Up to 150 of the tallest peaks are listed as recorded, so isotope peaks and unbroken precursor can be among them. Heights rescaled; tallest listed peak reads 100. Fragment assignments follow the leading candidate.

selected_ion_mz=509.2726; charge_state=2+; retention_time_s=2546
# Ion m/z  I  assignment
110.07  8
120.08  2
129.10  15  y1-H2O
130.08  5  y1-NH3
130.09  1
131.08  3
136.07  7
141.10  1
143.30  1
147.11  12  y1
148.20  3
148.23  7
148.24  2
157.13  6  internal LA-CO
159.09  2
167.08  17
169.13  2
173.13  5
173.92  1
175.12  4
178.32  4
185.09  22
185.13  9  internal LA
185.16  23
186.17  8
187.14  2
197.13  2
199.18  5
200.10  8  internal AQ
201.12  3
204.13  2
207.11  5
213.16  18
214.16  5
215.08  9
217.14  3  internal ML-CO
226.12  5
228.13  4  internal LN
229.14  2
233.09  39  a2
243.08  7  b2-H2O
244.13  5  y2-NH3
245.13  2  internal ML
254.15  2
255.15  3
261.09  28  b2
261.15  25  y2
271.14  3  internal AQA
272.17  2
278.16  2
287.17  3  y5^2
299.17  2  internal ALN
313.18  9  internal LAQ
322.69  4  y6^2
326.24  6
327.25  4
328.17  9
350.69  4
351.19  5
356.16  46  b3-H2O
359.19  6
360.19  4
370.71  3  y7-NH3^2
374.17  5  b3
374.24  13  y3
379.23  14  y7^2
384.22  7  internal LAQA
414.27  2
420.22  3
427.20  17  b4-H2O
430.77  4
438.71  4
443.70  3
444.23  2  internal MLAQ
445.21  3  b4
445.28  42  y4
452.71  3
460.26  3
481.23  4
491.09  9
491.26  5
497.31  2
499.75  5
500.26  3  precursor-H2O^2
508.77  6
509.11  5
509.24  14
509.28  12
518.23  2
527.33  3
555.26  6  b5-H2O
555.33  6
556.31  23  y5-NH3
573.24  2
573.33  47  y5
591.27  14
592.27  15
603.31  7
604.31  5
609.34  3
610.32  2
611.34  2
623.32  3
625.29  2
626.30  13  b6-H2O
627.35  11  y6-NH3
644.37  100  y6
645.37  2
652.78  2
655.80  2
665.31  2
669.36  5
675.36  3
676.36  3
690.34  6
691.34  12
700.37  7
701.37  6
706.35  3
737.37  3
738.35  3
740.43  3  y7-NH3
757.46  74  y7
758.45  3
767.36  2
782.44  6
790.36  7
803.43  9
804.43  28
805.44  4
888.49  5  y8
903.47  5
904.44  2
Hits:
1. EMLAQALNK (0.99)
Calculated mass: 1016.5325 Da; Error: -1.8 ppm; Intensity explained: 55%; Species: Rhodotorula toruloides; Observed mass: 1016.531 Da; Stretches of unproven order: none

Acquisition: The study's record names Yarrowia lipolytica and Rhodotorula toruloides. Sample conditions: strain: IFO0880; material: cells; method: label-free data-dependent acquisition, Orbitrap Fusion Lumos. Digested with trypsin. Spectra were acquired by HCD fragmentation.